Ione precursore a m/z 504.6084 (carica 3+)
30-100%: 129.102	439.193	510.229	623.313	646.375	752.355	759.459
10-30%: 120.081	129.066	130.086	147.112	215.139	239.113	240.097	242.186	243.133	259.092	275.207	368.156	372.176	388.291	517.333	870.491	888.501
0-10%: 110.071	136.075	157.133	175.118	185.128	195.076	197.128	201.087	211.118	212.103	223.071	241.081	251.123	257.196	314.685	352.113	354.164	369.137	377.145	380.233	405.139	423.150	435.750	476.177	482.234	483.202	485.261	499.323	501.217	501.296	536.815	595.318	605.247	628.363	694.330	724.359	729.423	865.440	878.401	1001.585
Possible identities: unassigned

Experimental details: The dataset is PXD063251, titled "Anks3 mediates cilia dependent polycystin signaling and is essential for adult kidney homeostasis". The origin of the sample is Mus musculus. The sample: strain: Pkd1 flox/flox; Pax8rtTA; TetOCre; material: primary kidney cell culture; extract: anti-Anks3 immunoprecipitate, 75 kDa gel band. The proteins had been digested by trypsin. What were the spectra measured on? Q Exactive Plus.